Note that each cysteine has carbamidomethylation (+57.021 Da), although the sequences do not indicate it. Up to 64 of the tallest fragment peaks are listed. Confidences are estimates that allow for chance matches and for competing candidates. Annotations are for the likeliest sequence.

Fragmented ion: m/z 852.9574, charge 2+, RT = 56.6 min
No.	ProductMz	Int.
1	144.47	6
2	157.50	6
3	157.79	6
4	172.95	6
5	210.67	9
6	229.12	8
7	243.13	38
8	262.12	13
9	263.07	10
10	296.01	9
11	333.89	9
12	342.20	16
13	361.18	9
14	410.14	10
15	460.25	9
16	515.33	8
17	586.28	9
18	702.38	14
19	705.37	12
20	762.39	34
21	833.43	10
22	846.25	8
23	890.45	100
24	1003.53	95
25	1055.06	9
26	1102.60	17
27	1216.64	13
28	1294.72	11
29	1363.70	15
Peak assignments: 705.37 y7+, 762.39 y8+ +G, 833.43 y9+ +A, 890.45 y10+ +G, 1003.53 y11+ +I, 1102.60 y12+ +V, 1216.64 y13+ +N, 1363.70 y14+ +F, 243.13 b2+ +IE, 342.20 b3+ +V, 702.38 b6+ +FNV, 586.28 b5-NH3+, 229.12 int. EV, 262.12 int. FN, 361.18 int. VFN, 460.25 int. VFNV
Interpretation: IEVFNVIGAGGTVAMAR
Match confidence: 0.99
PTMs: none
Formula: C75H125N21O22S
Theoretical neutral mass: 1703.9029 Da
Precursor mass error: -1.5 ppm
Precursor neutral mass: 1703.900 Da

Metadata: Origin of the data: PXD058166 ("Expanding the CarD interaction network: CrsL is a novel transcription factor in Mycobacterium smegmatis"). The sample under study is from Mycolicibacterium smegmatis. The sample: material: cells; genotype: wild type (untagged); time: stationary phase (24 h); medium: Middlebrook 7H9 with 0.2% glycerol and 0.05% Tween 80; extract: anti-FLAG immunoprecipitation eluate. enzyme=trypsin. Fragmentation by HCD; spectra measured on Orbitrap Fusion Lumos.